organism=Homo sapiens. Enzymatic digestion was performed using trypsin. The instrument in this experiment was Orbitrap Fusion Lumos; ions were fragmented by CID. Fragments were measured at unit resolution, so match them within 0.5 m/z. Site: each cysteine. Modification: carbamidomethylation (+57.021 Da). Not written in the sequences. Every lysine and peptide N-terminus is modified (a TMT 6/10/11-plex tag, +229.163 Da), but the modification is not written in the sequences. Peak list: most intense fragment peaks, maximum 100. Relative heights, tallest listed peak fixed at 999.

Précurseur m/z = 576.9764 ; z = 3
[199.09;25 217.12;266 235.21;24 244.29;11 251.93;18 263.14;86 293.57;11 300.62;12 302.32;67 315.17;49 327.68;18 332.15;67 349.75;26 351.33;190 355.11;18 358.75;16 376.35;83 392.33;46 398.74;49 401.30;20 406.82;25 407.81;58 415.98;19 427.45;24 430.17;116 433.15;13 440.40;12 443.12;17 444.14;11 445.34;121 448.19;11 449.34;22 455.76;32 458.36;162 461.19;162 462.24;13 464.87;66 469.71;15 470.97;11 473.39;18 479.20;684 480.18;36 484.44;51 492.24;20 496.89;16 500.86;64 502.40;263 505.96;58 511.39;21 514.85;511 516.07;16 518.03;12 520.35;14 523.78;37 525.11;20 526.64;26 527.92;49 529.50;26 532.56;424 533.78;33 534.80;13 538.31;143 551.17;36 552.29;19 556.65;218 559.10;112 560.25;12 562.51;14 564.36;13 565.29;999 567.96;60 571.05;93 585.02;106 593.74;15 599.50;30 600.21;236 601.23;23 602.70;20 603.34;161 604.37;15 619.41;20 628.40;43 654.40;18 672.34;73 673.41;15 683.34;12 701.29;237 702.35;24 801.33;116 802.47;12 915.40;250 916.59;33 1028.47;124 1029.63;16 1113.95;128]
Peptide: LDLTENLTGS(ph)K
P(correct): 99%
Runners-up: none
Modified residues: phosphorylation on S10
Calculated monoisotopic mass: 1727.9112 Da
Precursor mass error: -2.2 ppm
Explained intensity: 51%
Organism: Homo sapiens
Neutral mass: 1727.907 Da
Annotated peaks: {"y(4)-H3PO4(2+)": 302.32, "a(1)": 315.17, "y(4)(2+)": 351.33, "y(1)": 376.35, "b(5)-H2O(2+)": 392.33, "y(5)(2+)": 407.81, "a(2)": 430.17, "y(2)-H3PO4": 445.34, "b(6)-H2O(2+)": 449.34, "b(6)(2+)": 458.36, "y(6)(2+)": 464.87, "b(7)(2+)": 514.85, "y(2)-H2O": 525.11, "b(8)(2+)": 565.29, "b(9)-H2O(2+)": 585.02, "y(3)": 600.21, "y(3) iso1": 601.23, "y(4)-H3PO4": 603.34, "y(4)-H3PO4 iso1": 604.37, "b(10)-H3PO4(2+)": 628.40, "b(4)": 672.34, "b(4) iso1": 673.41, "y(4)": 701.29, "y(4) iso1": 702.35, "b(5)": 801.33, "b(5) iso1": 802.47, "b(6)": 915.40, "b(6) iso1": 916.59, "b(7)": 1028.47, "b(7) iso1": 1029.63}